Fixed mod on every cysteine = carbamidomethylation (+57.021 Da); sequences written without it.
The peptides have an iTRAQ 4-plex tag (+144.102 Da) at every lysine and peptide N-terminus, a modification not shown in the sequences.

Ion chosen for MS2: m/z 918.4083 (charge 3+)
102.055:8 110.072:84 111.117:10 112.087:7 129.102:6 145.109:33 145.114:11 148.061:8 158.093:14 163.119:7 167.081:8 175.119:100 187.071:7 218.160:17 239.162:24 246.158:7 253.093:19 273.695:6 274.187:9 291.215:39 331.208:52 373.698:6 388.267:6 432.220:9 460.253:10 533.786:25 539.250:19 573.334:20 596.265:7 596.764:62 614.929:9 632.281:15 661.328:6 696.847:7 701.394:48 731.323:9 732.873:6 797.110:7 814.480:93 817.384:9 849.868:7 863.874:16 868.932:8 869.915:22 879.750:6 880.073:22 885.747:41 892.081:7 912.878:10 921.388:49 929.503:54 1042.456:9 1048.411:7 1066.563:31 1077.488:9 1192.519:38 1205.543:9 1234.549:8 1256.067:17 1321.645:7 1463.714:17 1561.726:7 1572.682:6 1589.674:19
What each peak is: y(1) +R = 175.119; y(2) +V = 274.187; y(3) +G = 331.208; y(4) +E = 460.253; y(5) +I = 573.334; y(6) +Q = 701.394; y(7) +I = 814.480; y(8) +D = 929.503; y(9) +H = 1066.563; y(9)++ = 533.786; b(1) +T = 246.158; b(3) +GE = 432.220; b(6)++ +SAR = 373.698; b(9) +SED = 1077.488; b(9)++ = 539.250; b(10) +D = 1192.519; b(10)++ = 596.764; b(11)++ +A = 632.281; y(1)-NH3 = 158.093; y(12)-H3PO4 = 1321.645; y(12)-H3PO4++ = 661.328; y(13)-H3PO4++ = 696.847; y(14)-H3PO4 = 1463.714; y(23)-H3PO4++ = 1205.543; b(15)-H3PO4 = 1589.674; b(16)-H3PO4++ = 863.874; b(17)-H3PO4++ = 921.388; a(1) = 218.160; p-H3PO4+++ = 885.747; internal-GE = 187.071; internal-HD = 253.093; E immonium = 102.055; H immonium = 110.072; R-NH3 immonium = 112.087; intact tag = 145.109
Potential peptides:
- TGESARSEDDAAS(ph)GEHDIQIEGVR, 0.99
Mods: phosphorylation on S13; Monoisotopic mass: 2752.2059 Da; Mass error: -1.0 ppm; Bond coverage: 15 of 23; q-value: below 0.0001; Taxon: Mus musculus

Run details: The material is from Mus musculus. The sample: material: primary astrocytes; extract: singly phosphorylated peptides; fraction: 2. Protease for the digest: trypsin. Analysis was carried out on Q Exactive.